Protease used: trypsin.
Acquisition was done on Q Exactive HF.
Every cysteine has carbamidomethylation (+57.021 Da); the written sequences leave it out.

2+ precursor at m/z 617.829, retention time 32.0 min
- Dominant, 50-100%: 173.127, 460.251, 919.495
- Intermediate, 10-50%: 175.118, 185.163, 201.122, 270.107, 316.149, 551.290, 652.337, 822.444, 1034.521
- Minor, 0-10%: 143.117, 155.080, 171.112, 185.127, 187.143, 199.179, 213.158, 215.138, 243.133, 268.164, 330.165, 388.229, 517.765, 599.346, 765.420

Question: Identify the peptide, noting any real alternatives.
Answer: TVDPGLTYAAAR, strong, 90%

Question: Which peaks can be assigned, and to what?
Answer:
175.12  y1
388.23  y4
551.29  y5
652.34  y6
765.42  y7
822.44  y8
919.50  y9
460.25  y9^2+
1034.52  y10
517.77  y10^2+
201.12  b2
316.15  b3
173.13  a2
143.12  GL-28 internal
155.08  PG internal
171.11  GL internal
187.14  LT-28 internal
215.14  LT internal
268.16  PGL internal
270.11  DPG internal

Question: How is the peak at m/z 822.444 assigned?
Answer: Ion y8 is the peak at m/z 822.444: the last 8 residues (GLTYAAAR), charge 1+.

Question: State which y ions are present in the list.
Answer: y1, y4, y5, y6, y7, y8, y9 and y10.